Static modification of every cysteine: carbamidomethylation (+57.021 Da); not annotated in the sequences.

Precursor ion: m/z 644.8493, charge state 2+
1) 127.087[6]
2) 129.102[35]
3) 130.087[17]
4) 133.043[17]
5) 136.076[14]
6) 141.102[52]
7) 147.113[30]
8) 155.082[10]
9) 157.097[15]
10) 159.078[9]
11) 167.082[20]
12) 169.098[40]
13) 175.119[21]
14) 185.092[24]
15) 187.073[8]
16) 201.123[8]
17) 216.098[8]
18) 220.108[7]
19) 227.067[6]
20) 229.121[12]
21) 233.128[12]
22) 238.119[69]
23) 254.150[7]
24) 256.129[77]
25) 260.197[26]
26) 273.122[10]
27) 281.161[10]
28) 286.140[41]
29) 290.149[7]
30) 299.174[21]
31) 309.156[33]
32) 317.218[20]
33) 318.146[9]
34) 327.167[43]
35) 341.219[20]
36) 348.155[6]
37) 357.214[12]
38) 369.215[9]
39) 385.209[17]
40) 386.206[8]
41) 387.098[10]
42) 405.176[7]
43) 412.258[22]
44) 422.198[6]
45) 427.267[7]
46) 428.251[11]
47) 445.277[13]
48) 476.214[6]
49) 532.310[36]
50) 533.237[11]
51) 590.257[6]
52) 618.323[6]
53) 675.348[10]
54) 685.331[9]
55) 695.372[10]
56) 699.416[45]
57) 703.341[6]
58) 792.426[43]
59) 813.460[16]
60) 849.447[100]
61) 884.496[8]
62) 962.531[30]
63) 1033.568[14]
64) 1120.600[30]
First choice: APSAIGPYSQGIK
Match probability: 99%
Mods: none; Chemical formula: C58H93N15O18; Calculated mass: 1287.6823 Da; Error: +1.4 ppm; Bond coverage: 11 of 12; Protein: Endoribonuclease L-PSP, putative (TDE_2069, Q73KZ8); Residues: 10-22; Neutral mass: 1287.684 Da
Annotation: y(1) at 147.113; y(2) at 260.197; y(3) at 317.218; y(4) at 445.277; y(5) at 532.310; y(6) at 695.372; y(7) at 792.426; y(8) at 849.447; y(9) at 962.531; y(10) at 1033.568; y(11) at 1120.600; b(2) at 169.098; b(3) at 256.129; b(4) at 327.167; y(1)-18 at 129.102; y(1)-17 at 130.087; y(4)-18 at 427.267; y(4)-17 at 428.251; b(3)-18 at 238.119; b(4)-18 at 309.156; a(2) at 141.102; a(4) at 299.174; GP-28 internal at 127.087; GP internal at 155.082; PS-28 internal at 157.097; SA internal at 159.078; PS-18 internal at 167.082; PS internal at 185.092; SQ internal at 216.098; SQG internal at 273.122; GPY internal at 318.146; PYS internal at 348.155; PSAI internal at 369.215; SQGI internal at 386.206; GPYS internal at 405.176; PYSQ internal at 476.214; PYSQG internal at 533.237; immonium Y at 136.076

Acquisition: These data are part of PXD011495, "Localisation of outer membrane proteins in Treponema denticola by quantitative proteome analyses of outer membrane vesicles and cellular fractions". Source species: Treponema denticola ATCC 35405. Recorded for this sample: strain: ATCC 35405. Enzyme: trypsin. Peptides were fragmented with HCD and the spectra were recorded on Q Exactive.